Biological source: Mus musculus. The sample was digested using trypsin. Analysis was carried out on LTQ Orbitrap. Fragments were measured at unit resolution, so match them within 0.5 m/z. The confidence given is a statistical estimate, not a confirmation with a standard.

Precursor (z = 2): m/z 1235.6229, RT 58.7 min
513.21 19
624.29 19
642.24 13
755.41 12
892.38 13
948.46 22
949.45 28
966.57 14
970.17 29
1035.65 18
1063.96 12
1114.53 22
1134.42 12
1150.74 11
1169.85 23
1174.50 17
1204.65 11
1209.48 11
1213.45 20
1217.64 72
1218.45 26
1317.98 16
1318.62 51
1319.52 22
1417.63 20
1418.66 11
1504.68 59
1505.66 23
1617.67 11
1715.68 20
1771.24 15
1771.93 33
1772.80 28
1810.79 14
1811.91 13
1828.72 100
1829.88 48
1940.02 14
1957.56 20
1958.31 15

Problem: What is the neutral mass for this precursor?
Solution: 2469.231 Da, where the mass equals 2 times (m/z − 1.00728).

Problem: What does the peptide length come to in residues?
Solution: The peptide is 26 residues long.

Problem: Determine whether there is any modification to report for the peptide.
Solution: Yes, record a heavy SILAC label on K26.

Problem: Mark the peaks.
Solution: 513.21 = y5, 755.41 = y7, 892.38 = y8, 1174.50 = y11, 1318.62 = y13, 1417.63 = y14, 1504.68 = y15, 1617.67 = y16, 1771.93 = y18, 1828.72 = y19, 1063.96 = y22++, 1114.53 = y23++, 966.57 = b11, 1715.68 = b19, 1213.45 = y12-H2O, 624.29 = b7-H2O, 948.46 = b11-H2O, 1134.42 = b13-H2O, 642.24 = y6 or b7, 949.45 = y9 or b11-NH3, 1035.65 = y21++ or b12-H2O, 1810.79 = b20-H2O or y19-H2O, 1940.02 = b21-H2O or y20-NH3, 1319.52 = y13 iso1, 1418.66 = y14 iso1, 1505.66 = y15 iso1, 1772.80 = y18 iso1, 1829.88 = y19 iso1

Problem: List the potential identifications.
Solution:
  GGQTGLQGPGLSVSGPQGHLESESGK[+6.0201], probability 99%

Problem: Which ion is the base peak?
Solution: mz=1828.72; ion=y19; description=the last 19 residues (GPGLSVSGPQGHLESESGK), charge 1+

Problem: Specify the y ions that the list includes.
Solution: y5, y7, y8, y11, y13, y14, y15, y16, y18, y19, y22 and y23.

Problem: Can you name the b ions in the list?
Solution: b11 and b19.

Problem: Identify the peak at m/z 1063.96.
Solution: For m/z 1063.96, the assignment is y22++: the last 22 residues (GLQGPGLSVSGPQGHLESESGK), charge 2+.